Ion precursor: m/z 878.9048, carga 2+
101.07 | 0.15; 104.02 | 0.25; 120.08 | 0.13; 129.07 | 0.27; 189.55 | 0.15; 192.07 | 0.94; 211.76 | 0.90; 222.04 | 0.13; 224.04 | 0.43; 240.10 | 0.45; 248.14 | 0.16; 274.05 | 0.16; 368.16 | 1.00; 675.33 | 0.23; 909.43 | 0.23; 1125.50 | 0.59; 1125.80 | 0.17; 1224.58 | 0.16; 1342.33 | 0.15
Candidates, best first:
1. EQQFVSESFGEDLNK (prob. 90%)
Modified residues: none; Elemental formula: C76H113N19O29; Calculated monoisotopic mass: 1755.7952 Da; Mass error: -0.1 ppm; Bond coverage: 4 of 14; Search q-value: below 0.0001; Protein: Glutamate synthase [NADPH] large chain (gltA, P39812); Measured neutral mass: 1755.795 Da
Annotation: 101.07 = immonium Q | 120.08 = immonium F | 240.10 = b2-H2O | 368.16 = b3-H2O | 675.33 = y6 | 909.43 = y8 | 1125.50 = y10 | 1224.58 = y11

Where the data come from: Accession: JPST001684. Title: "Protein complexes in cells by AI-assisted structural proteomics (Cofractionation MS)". Taxonomy: Bacillus subtilis subsp. subtilis str. 168. Digestion protease: trypsin. Acquisition instrument: Q Exactive.